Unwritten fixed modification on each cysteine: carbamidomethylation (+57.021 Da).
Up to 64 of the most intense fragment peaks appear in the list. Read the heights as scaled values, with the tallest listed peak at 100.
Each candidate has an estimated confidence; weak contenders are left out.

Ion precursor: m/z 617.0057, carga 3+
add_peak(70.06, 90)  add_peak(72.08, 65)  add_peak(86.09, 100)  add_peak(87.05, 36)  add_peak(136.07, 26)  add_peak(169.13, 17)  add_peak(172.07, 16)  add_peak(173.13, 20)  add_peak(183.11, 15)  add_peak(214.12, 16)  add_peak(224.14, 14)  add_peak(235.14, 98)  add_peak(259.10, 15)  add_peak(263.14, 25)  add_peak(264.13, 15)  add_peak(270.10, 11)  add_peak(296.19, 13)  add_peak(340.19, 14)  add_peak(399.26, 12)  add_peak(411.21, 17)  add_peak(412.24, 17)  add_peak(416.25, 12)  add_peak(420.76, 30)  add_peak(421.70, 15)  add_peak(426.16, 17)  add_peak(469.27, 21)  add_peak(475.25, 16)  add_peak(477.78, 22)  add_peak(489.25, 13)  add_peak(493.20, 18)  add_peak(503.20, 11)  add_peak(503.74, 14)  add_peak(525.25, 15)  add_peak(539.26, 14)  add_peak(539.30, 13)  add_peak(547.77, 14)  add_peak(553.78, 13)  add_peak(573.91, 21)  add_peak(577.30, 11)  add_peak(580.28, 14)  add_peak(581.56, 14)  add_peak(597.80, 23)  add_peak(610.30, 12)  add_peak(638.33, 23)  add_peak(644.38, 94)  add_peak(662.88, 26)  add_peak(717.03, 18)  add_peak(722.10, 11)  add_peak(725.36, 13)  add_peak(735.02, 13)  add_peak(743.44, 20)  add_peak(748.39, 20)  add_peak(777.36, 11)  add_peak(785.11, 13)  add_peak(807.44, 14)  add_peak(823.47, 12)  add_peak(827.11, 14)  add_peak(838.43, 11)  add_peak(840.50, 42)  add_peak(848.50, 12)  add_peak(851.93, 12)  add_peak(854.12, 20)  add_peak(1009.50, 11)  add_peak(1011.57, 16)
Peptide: VYFDISIGNPVGK(+43.01)LAGR (probable, 90%)
Mass error: +3.2 ppm
Protein: Peptidyl-prolyl cis-trans isomerase (L484_017475, W9QW97)
Precursor neutral mass: 1847.995 Da
Peak labels: [(644.38, "y6"), (743.44, "y7"), (840.50, "y8"), (420.76, "y8(2+)"), (477.78, "y9(2+)"), (1011.57, "y10"), (662.88, "y13(2+)"), (263.14, "b2"), (638.33, "b5"), (725.36, "b6"), (838.43, "b7"), (1009.50, "b9"), (823.47, "y8-NH3"), (412.24, "y8-NH3(2+)"), (469.27, "y9-NH3(2+)"), (235.14, "a2"), (172.07, "GN internal"), (70.06, "imm(P)"), (72.08, "imm(V)"), (86.09, "imm(L/I)"), (136.07, "imm(Y)")]

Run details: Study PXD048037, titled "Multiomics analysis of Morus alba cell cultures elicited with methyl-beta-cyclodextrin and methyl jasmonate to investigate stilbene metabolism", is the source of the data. The sample comes from Morus alba. Conditions of this sample: material: suspension culture cells; extract: total protein, phenol extraction, tryptic digest. Digestion enzyme: trypsin. Fragmentation: CID; instrument: 6550 iFunnel Q-TOF LC/MS.